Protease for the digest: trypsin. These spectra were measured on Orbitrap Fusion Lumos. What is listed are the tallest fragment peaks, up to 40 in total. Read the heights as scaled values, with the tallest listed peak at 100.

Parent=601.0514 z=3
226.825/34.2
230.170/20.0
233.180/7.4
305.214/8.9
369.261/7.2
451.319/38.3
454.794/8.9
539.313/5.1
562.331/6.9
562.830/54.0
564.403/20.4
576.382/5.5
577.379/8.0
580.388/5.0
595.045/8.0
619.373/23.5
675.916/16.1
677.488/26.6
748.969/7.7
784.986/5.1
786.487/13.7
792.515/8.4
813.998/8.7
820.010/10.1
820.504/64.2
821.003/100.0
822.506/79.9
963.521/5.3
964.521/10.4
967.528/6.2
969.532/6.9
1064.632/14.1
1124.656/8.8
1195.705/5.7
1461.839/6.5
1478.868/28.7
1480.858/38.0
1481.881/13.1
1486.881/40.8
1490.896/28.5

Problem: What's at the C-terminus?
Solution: Lysine (K).

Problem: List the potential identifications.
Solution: (tmtpro)-K(tmtpro)GNTDLLK(tmtpro)
Confidence in the match: confident, 99%

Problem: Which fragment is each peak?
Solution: intact tag = 305.21, b1++ = 369.26, y1+ = 451.32, b3++ = 454.79, b5++ = 562.83, y2+ = 564.40, p-H2O+++ = 595.05, b6++ = 619.37, b7++ = 675.92, y3+ = 677.49, y4+ = 792.52, y7+ = 1064.63, b5+ = 1124.66